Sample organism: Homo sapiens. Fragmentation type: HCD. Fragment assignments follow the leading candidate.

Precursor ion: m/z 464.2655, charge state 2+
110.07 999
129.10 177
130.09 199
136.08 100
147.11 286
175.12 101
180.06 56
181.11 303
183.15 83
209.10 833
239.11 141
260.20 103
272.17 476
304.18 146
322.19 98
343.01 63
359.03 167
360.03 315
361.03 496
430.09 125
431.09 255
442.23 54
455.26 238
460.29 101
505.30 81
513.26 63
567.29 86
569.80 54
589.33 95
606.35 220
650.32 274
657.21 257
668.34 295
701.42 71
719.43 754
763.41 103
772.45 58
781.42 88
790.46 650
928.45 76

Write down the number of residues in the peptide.
The peptide is 9 residues long.

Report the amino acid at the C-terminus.
K, that is, lysine.

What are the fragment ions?
147.11 y(1) +K; 260.20 y(2) +I; 606.35 y(6); 719.43 y(7) +L; 790.46 y(8) +A; 209.10 b(2) +HA; 322.19 b(3) +L; 567.29 b(6) +TSG; 668.34 b(7) +T; 781.42 b(8) +I; 129.10 y(1)-H2O; 130.09 y(1)-NH3; 701.42 y(7)-H2O; 772.45 y(8)-H2O; 304.18 b(3)-H2O; 650.32 b(7)-H2O; 763.41 b(8)-H2O; 181.11 a(2); 455.26 precursor-H2O^2; 110.07 imm. H

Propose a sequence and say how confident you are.
HALTSGTIK
Certainty: 99%
Could also be: n/a